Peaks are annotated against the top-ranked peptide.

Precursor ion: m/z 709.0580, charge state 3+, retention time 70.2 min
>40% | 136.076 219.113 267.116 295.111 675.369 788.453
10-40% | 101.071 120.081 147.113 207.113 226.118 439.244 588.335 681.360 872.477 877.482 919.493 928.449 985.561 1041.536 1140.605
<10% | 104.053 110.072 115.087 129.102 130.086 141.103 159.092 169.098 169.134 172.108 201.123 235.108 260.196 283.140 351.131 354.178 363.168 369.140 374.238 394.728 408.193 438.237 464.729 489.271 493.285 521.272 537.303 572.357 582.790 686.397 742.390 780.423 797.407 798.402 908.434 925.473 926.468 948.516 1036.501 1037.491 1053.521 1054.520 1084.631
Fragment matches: 147.113 y1 +K; 572.357 y5; 686.397 y6 +N; 872.477 y7 +W; 985.561 y8 +I; 493.285 y8(2+); 1084.631 y9 +V; 742.390 b8; 928.449 b10 +AD; 464.729 b10(2+); 1041.536 b11 +L; 521.272 b11(2+); 1140.605 b12 +V; 129.102 y1-H2O; 130.086 y1-NH3; 159.092 imm. W
Candidate sequences:
1. GRVAVGSDADLVIWNPRATK [high, 90%]
PTMs: none
Precursor mass error: +3.8 ppm
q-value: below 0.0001
From protein: Dihydropyrimidinase-related protein 4 (Dpysl4, O35098)
Protein's organism: Mus musculus
Precursor neutral mass: 2124.152 Da
Looks chimeric with: ESTSFQDVGPQAPVGSVYQK [z=3] - 438.237 y3; 537.303 y4; 681.360 y6; 780.423 y7; 877.482 y8; 948.516 y9

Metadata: The material is from Mus musculus. Sample details: strain: C57BL/10J; extract: SDS lysate, MED FASP LysC and trypsin digest. Proteins were cut into peptides with trypsin. Instrument used: Q Exactive HF. Fragmentation used: HCD.